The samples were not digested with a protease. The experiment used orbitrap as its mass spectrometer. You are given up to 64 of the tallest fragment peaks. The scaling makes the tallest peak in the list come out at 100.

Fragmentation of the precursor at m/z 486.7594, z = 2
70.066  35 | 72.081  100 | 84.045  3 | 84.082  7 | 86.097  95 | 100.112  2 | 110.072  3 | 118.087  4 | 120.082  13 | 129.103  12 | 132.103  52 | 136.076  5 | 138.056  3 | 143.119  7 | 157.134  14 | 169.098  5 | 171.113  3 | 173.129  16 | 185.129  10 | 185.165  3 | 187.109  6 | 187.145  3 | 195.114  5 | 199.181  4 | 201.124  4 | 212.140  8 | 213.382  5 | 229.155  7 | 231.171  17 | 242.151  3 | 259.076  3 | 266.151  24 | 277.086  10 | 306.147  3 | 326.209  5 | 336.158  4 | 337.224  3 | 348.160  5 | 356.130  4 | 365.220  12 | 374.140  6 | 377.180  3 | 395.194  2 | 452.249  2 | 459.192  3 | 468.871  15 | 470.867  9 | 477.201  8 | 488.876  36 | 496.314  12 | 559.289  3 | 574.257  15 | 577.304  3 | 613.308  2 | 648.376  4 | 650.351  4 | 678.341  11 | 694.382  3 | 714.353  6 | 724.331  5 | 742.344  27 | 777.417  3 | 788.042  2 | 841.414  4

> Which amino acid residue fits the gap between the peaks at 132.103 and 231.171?
The step is 99.068; valine (V) has residue mass 99.068 and matches it.

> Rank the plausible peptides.
SLM(ox)EPPAVL 0.99

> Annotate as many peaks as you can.
132.103 is y1, 231.171 is y2, 496.314 is y5, 201.124 is b2, 348.160 is b3, 477.201 is b4, 574.257 is b5, 742.344 is b7, 841.414 is b8, 459.192 is b4-18, 724.331 is b7-18, 777.417 is b8-64, 173.129 is a2, 714.353 is a7, 143.119 is int. AV-28, 169.098 is int. PA, 171.113 is int. AV, 195.114 is int. PP, 259.076 is int. M(ox)E-18, 266.151 is int. PPA, 277.086 is int. M(ox)E, 356.130 is int. M(ox)EP-18, 365.220 is int. PPAV, 374.140 is int. M(ox)EP, 395.194 is int. EPPA, 70.066 is immonium P, 72.081 is immonium V, 84.045 is immonium E-18, 86.097 is immonium L/I

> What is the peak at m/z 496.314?
You are looking at y5 at m/z 496.314, which corresponds to the last 5 residues (PPAVL), charge 1+.

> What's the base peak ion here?
That peak, m/z 72.081, is immonium V: the immonium ion of valine.